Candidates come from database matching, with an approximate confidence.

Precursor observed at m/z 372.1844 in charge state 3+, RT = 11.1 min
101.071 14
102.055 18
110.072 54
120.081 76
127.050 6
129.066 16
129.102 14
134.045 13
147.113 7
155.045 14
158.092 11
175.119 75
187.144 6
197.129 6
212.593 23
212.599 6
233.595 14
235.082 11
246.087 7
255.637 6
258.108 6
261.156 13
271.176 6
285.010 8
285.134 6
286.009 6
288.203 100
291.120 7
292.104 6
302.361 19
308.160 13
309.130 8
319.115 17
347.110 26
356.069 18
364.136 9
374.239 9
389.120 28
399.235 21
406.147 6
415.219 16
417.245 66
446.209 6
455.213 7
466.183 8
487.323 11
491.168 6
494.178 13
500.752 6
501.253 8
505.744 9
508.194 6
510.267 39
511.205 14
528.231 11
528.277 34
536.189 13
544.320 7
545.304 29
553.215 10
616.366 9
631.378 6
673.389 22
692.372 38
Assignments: y(2) (288.203), Imm-F (120.081), y(1) (175.119), y(3) (417.245), Imm-H (110.072), y(5) (692.372), y(4)-17 (528.277), y(4) (545.304), y(3)-18 (399.235), Imm-E (102.055), y(6)^2 (415.219), b(2)-17 (155.045), Imm-Q (101.071), y(1)-17 (158.092), b(5)-17 (553.215), GNH internal (309.130), y(8)^2 (500.752), y(2)-17 (271.176), b(4)-17 (406.147), HF internal (285.134), QE internal (258.108)
Match: NGNHFQEIR
Match probability: 99%
Also possible: -
Molecular formula: C47H71N17O15 | Monoisotopic mass: 1113.5316 Da | Error: -0.2 ppm | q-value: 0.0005 | Observed mass: 1113.531 Da | Cleavage: one end was not made by the enzyme

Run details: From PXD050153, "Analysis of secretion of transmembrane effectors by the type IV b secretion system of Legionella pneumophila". The material is from Legionella pneumophila. Digestion enzyme: trypsin. The peptide ions were fragmented by HCD; the mass spectrometer was Q Exactive.